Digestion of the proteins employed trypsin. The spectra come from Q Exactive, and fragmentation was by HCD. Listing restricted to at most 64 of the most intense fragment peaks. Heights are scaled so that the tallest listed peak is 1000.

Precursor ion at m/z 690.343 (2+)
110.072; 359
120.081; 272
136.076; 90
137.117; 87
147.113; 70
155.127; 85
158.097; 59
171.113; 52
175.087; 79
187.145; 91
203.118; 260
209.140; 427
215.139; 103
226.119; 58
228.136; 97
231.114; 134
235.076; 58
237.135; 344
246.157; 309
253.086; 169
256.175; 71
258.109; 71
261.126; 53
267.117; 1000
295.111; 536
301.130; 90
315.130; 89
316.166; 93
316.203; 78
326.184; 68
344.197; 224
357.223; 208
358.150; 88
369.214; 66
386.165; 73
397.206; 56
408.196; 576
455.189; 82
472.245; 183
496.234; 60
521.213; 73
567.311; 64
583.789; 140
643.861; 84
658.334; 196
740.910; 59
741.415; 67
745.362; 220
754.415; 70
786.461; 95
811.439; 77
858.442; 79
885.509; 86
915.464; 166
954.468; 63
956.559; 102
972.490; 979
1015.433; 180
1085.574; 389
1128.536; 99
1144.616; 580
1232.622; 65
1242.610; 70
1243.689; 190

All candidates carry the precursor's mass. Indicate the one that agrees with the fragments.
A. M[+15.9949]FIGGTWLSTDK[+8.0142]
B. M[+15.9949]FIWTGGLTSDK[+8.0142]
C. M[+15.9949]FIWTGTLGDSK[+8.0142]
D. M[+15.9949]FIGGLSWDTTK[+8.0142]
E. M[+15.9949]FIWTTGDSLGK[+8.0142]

M[+15.9949]FIGGLSWDTTK[+8.0142], option D. Compare the matched b and y ions: 8 for A, 6 for B, 6 for C, 12 for D and 6 for E.

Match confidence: 99%
Matched peaks:
120.081,immonium F
137.117,y1-H2O
155.127,y1
171.113,IG internal
228.136,IGG internal
231.114,b2-CH4SO
256.175,y2
267.117,a2
295.111,b2
344.197,b3-CH4SO
357.223,y3
408.196,b3
472.245,y4
658.334,y5
745.362,y6
858.442,y7
915.464,y8
972.490,y9
1085.574,y10